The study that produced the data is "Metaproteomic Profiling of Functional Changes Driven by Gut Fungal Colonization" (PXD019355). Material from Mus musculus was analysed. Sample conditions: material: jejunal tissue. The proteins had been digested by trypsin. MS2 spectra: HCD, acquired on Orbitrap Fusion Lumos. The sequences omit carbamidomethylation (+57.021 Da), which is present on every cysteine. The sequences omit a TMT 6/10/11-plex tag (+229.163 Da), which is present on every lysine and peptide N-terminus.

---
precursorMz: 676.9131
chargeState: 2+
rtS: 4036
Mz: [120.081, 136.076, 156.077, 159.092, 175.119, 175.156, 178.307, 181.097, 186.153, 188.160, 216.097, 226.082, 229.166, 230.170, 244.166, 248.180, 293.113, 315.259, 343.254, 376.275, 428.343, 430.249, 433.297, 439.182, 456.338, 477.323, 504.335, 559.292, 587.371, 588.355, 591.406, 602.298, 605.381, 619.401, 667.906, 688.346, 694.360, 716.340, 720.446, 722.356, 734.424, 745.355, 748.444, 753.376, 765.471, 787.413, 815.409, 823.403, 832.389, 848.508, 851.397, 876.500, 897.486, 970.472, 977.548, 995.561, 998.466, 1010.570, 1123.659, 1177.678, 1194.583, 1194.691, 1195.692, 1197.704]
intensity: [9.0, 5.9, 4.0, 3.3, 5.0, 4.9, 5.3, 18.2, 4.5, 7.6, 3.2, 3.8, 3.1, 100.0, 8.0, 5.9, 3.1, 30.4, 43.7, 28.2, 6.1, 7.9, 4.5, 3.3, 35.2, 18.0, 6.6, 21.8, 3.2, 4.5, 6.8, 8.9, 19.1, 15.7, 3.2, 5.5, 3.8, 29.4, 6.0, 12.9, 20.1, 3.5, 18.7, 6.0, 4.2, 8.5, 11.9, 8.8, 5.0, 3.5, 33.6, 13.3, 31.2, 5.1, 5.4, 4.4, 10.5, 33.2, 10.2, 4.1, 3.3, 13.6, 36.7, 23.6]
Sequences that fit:
- LLYEQTK | 99%
PTMs: only the fixed ones
Cleavages seen: 6 of 6
Protein match: Beta-1,4 N-acetylgalactosaminyltransferase 2 (B4galnt2, Q09199)
Position in protein: 383-389
Interpreted peaks: 136.076 Imm-Y | 230.170 tag ion | 293.113 int. YE | 315.259 a1 | 343.254 b1 | 376.275 y1 | 428.343 a2 | 456.338 b2 | 477.323 y2 | 587.371 y3-H2O | 588.355 y3-NH3 | 591.406 a3 | 605.381 y3 | 619.401 b3 | 667.906 p-H2O++ | 720.446 a4 | 734.424 y4 | 748.444 b4 | 848.508 a5 | 876.500 b5 | 897.486 y5 | 977.548 b6 | 1010.570 y6